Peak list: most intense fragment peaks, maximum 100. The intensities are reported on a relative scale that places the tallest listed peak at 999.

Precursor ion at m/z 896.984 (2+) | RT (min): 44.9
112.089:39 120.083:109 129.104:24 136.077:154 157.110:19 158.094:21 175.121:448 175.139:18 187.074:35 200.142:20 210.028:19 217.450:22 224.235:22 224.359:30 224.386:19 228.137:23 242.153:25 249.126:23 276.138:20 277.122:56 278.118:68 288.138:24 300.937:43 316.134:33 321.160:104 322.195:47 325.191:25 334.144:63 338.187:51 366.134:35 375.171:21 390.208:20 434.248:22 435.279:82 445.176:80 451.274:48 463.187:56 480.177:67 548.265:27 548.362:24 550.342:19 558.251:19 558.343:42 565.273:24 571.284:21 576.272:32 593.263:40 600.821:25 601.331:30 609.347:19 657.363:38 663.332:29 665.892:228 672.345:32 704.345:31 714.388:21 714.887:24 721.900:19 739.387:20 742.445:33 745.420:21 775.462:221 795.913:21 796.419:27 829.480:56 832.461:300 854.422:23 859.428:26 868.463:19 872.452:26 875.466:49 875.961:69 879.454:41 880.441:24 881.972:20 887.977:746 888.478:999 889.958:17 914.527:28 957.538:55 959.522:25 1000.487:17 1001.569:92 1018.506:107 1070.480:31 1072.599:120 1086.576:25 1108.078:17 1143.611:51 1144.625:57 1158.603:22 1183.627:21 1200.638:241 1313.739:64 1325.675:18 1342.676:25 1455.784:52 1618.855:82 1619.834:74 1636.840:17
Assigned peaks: 112.089 Imm-R-NH3; 120.083 Imm-F; 136.077 Imm-Y; 157.110 y1-H2O; 158.094 y1-NH3; 175.121 y1; 187.074 b2; 200.142 internal QV-CO; 228.137 internal QV; 242.153 internal LQ; 249.126 internal FE-CO; 277.122 internal FE; 316.134 b3-H2O; 321.160 y2-NH3; 325.191 internal PQV; 334.144 b3; 338.187 y2; 390.208 internal FEL; 434.248 y3-NH3; 445.176 b4-H2O; 451.274 y3; 463.187 b4; 550.342 y4; 576.272 b5; 609.347 y10 2+; 663.332 b12-NH3 2+; 665.892 y11 2+; 721.900 y12-NH3 2+; 775.462 y6; 832.461 y14 2+; 887.977 precursor-H2O 2+; 888.478 precursor-NH3 2+; 914.527 y7-NH3; 1000.487 b9-H2O; 1001.569 y8-NH3; 1018.506 b9; 1072.599 y9-NH3; 1313.739 y11-NH3; 1325.675 b12-NH3; 1455.784 b13; 1618.855 b14
Likeliest peptide: EGFELQASRPQVIYR
Reliability: confident, 99%
Close rivals: none
Chemical formula: C80H125N23O24; Monoisotopic mass: 1791.9268 Da; Backbone bonds with an ion: 10 of 14; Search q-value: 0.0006; Precursor neutral mass: 1791.953 Da; Residues whose order the peaks leave open: Q6-R9, P10-Q11
Probable second peptide in the scan: SDYNLGGEQSGHIIFR [z=2] - 366.134 b3; 435.279 y3; 480.177 b4; 548.362 y4; 593.263 b5; 742.445 y6; 829.480 y7; 957.538 y8; 1143.611 y10

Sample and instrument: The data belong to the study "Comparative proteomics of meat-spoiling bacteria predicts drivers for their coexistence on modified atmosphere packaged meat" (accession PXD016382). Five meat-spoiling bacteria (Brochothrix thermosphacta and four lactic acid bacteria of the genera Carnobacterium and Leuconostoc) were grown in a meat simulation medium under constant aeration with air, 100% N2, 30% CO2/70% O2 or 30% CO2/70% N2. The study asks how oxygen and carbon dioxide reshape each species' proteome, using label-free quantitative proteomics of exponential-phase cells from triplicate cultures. The sample: material: bacterial cells; medium: meat simulation medium; time: exponential growth phase. Enzyme used for proteolysis: trypsin. Instrument used: Q Exactive HF-X. Fragmentation used: HCD.